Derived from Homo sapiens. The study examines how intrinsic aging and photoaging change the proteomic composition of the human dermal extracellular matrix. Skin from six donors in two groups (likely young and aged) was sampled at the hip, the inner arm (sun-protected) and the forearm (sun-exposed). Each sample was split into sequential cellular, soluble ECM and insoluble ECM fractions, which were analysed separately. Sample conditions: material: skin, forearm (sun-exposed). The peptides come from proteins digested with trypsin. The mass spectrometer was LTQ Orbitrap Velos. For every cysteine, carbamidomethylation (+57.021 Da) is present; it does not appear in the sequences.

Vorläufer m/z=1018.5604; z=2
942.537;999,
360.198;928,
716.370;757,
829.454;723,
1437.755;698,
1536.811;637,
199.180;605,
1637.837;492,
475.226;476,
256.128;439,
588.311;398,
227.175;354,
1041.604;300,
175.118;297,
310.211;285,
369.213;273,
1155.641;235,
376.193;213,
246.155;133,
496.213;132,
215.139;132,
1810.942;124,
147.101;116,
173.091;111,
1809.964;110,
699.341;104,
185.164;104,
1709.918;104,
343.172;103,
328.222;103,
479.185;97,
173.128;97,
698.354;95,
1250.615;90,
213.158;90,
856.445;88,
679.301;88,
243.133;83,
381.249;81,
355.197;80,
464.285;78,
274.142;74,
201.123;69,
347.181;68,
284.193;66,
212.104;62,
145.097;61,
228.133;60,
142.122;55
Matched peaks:
ion	m/z
y1 +R	175.118
y2 +A	246.155
y3 +N	360.198
y4 +D	475.226
y5 +I	588.311
y6 +Q	716.370
y7 +L	829.454
y8 +L	942.537
y9 +V	1041.604
y10 +N	1155.641
y13 +D[-18.0106]NA	1437.755
y14 +V	1536.811
y15 +T	1637.837
y17 +TA	1809.964
b2 +IL	227.175
b3 +T	328.222
y3-NH3	343.172
y6-H2O	698.354
y6-NH3	699.341
b3-H2O	310.211
b4-H2O	381.249
a2	199.180
int TA-CO	145.097
int TA	173.091
int TV-CO	173.128
int VL-CO	185.164
int TV	201.123
int VL	213.158
int LT	215.139
int TAT-H2O	256.128
int TAT	274.142
Ranked matches:
* ILTATVD[-18.0106]NANVLLQIDNAR | 85%
Modified residues: dehydration on D7; Chemical formula: C88H150N26O29; Precursor error: +0.0 ppm; From protein: Keratin, type I cytoskeletal 14 (KRT14, P02533); Observed mass: 2035.106 Da; Order not fixed by the main ion series: D7-A9